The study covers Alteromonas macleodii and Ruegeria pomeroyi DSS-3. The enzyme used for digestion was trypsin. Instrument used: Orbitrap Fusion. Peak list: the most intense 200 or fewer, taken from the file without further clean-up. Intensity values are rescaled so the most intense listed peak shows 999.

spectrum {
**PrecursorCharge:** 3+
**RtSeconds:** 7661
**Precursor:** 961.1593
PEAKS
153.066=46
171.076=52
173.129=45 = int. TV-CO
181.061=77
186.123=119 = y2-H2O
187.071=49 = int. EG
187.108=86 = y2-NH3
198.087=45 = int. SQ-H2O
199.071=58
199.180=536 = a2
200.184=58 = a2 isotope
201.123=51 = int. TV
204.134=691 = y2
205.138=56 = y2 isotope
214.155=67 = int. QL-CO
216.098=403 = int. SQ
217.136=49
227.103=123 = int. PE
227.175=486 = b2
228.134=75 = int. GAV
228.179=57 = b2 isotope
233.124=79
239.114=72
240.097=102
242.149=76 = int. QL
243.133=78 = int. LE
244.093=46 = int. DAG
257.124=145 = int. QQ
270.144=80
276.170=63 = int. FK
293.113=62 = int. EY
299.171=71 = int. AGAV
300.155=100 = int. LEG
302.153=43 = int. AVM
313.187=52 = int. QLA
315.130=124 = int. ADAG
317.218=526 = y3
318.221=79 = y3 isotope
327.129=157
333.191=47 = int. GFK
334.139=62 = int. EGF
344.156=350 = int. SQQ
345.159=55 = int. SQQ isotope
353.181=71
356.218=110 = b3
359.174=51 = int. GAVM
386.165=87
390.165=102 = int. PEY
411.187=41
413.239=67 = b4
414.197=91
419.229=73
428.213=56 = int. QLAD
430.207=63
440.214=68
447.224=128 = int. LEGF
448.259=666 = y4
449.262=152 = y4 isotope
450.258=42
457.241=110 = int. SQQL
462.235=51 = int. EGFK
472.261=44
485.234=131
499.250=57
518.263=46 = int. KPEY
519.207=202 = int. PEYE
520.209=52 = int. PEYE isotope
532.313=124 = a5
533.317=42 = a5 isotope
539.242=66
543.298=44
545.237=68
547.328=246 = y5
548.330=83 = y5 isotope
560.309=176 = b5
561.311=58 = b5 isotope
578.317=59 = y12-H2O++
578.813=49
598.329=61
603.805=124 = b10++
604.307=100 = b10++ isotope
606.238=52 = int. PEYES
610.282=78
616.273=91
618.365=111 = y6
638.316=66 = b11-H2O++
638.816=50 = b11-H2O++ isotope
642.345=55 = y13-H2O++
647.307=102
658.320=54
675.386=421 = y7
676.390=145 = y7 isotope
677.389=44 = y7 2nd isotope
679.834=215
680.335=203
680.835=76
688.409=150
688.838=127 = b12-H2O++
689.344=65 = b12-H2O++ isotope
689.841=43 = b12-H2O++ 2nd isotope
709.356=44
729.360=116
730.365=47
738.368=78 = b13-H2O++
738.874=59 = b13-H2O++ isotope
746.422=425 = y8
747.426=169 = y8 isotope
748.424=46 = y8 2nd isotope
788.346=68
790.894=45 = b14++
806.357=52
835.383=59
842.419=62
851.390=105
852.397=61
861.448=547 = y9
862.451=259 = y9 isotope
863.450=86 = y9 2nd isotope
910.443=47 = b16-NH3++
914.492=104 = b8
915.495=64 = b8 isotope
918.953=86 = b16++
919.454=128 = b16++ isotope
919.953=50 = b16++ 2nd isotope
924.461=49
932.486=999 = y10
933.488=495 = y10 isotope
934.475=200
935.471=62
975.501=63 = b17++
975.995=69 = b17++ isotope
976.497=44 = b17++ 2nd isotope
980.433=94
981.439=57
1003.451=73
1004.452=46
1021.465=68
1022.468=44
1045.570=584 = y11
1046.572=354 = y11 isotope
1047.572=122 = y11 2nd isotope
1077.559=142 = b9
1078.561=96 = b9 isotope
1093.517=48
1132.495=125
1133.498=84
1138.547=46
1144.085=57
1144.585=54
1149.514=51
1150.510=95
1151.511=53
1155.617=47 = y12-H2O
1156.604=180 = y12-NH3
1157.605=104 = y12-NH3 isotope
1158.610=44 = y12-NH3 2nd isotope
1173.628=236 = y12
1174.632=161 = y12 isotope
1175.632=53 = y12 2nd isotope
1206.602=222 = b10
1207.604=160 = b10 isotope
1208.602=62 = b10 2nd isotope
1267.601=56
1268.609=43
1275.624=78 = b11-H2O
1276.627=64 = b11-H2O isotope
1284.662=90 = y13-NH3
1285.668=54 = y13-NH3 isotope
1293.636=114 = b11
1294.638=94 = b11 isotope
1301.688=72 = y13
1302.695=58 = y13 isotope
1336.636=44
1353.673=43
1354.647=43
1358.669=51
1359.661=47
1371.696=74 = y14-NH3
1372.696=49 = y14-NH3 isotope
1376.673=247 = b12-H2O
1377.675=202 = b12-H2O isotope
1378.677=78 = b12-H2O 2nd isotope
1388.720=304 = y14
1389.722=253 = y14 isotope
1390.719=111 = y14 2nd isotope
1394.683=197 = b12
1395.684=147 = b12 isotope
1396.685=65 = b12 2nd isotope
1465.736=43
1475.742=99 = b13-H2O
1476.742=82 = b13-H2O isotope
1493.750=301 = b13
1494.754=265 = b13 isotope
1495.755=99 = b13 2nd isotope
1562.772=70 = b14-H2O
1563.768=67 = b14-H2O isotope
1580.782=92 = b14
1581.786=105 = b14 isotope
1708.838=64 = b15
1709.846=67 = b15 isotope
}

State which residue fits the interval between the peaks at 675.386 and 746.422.
Gap of 71.036 observed, consistent with residue mass 71.037 for alanine (A).

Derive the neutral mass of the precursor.
2880.456 Da; that is (m/z − 1.00728) times 3.

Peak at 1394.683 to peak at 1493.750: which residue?
The gap is 99.067, which matches valine (V), residue mass 99.068.

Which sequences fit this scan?
ILEGFKPEYESTVSQQLADAGAVMLGK
Assignment confidence: 0.99
Other possibilities: none found

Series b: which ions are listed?
b2, b3, b4, b5, b8, b9, b10, b11, b12, b13, b14, b15, b16 and b17.

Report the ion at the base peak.
The peak at m/z 932.486 is assigned to y10, which represents the last 10 residues (ADAGAVMLGK), charge 1+.

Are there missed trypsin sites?
No missed sites.

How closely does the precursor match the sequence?
Error in ppm: -0.6 (calculated m/z 961.1599).